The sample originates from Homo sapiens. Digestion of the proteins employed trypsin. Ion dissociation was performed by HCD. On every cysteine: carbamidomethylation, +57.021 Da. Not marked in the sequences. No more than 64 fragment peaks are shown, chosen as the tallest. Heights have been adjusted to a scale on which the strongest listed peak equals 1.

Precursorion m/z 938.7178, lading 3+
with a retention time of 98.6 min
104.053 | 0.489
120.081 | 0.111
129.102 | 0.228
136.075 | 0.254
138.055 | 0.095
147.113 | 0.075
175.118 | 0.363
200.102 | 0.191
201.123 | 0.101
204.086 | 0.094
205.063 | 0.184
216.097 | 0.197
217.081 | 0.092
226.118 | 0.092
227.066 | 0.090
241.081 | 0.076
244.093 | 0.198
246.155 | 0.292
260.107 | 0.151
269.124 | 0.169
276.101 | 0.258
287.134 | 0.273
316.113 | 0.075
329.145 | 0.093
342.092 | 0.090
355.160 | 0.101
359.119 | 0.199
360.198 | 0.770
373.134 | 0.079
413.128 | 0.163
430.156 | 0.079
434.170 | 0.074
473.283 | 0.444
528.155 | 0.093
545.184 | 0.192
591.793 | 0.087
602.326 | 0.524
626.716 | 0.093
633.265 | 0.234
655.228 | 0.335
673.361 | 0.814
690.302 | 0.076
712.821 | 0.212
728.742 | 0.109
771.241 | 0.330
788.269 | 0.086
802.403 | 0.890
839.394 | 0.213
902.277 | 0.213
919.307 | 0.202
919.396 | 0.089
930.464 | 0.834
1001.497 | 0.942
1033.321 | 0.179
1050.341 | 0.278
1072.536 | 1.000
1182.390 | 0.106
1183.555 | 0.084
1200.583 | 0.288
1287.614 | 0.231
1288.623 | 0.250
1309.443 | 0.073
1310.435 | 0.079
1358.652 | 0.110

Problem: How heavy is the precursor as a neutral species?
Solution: It comes to 2813.132 Da, via (m/z − 1.00728) × 3.

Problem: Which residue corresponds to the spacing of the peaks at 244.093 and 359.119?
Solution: A residue mass of 115.027, that of aspartate (D), matches the observed gap of 115.026.

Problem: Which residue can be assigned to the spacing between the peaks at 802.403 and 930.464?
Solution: Observed difference: 128.061. Matching residue: glutamine (Q). Residue mass: 128.059.

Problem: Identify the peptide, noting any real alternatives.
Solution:
1) QDDADQDMMMAGM(ox)ASQAAQEAEINAR (confidence 0.95)

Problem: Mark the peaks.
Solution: 104.053 -> immonium M; 175.118 -> y1; 200.102 -> int(QA); 205.063 -> int(GM(ox)); 216.097 -> a2; 227.066 -> b2-NH3; 244.093 -> b2; 246.155 -> y2; 260.107 -> int(MAG); 269.124 -> int(ASQ-H2O); 276.101 -> int(AGM(ox)); 287.134 -> int(ASQ); 329.145 -> int(AQE); 342.092 -> b3-NH3; 359.119 -> b3; 360.198 -> y3; 413.128 -> b4-NH3; 430.156 -> b4; 434.170 -> int(M(ox)ASQ); 473.283 -> y4; 528.155 -> b5-NH3; 545.184 -> b5; 591.793 -> y11-H2O++; 602.326 -> y5; 655.228 -> b6-H2O; 673.361 -> y6; 771.241 -> b7-NH3; 788.269 -> b7; 802.403 -> y7; 902.277 -> b8-NH3; 919.307 -> b8; 930.464 -> y8; 1001.497 -> y9; 1033.321 -> b9-NH3; 1050.341 -> b9; 1072.536 -> y10; 1183.555 -> y11-NH3; 1200.583 -> y11; 1287.614 -> y12; 1288.623 -> y12 isotope; 1309.443 -> b12; 1310.435 -> b12 isotope; 1358.652 -> y13

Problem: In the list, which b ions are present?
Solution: b2, b3, b4, b5, b7, b8, b9 and b12.